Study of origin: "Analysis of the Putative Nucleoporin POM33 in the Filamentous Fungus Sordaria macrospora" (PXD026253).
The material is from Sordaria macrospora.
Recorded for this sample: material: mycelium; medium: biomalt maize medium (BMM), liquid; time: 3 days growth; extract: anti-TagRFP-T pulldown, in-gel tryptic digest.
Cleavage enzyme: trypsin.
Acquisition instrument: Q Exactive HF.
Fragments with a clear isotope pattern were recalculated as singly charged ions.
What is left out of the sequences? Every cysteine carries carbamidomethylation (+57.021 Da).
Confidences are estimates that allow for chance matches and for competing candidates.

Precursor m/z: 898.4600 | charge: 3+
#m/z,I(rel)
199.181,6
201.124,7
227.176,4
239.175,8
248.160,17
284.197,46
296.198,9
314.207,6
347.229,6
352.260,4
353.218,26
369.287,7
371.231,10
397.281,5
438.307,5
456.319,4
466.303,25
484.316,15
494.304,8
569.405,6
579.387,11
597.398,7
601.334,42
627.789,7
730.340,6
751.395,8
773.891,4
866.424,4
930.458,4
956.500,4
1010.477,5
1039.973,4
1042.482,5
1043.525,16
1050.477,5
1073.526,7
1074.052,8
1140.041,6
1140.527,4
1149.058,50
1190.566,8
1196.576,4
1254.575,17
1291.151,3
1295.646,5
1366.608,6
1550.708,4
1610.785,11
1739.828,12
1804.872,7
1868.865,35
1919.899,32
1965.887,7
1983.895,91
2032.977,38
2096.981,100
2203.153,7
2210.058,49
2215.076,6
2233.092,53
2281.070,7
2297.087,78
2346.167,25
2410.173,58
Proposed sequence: LGILSLLDEESRLPM(+15.99)GSDEQFVTK
Assignment confidence: 99%
Modifications: oxidation on M15 | Calculated monoisotopic mass: 2692.3629 Da | Precursor mass error: -1.8 ppm | Cleavages seen: 15 of 23 | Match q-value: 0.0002 | Protein match: Uncharacterized protein (SMACR_04508, A0A8S8ZUT6) | Protein positions: 522-545 | Order not shown by the fragments: L1-I3, S11-L13, P14-M15, G16-S17, E19-Q20, T23-K24
What each peak is:
248.160: y2
347.229: y3
494.304: y4
751.395: y6
866.424: y7
1010.477: y9
1254.575: y11
627.789: y11(2+)
1610.785: y14
1739.828: y15
1868.865: y16
1983.895: y17
2096.981: y18
2210.058: y19
2297.087: y20
1149.058: y20(2+)
2410.173: y21
284.197: b3
397.281: b4
484.316: b5
597.398: b6
1190.566: y11-CH4SO
1804.872: y16-CH4SO
1919.899: y17-CH4SO
1965.887: y17-H2O
2032.977: y18-CH4SO
2233.092: y20-CH4SO
1140.041: y20-H2O(2+)
1140.527: y20-NH3(2+)
1196.576: y21-H2O(2+)
466.303: b5-H2O
579.387: b6-H2O
369.287: a4
456.319: a5
569.405: a6
199.181: IL-CO internal
201.124: LS internal
227.176: IL internal
296.198: ILS-H2O internal
314.207: ILS internal
371.231: GILS internal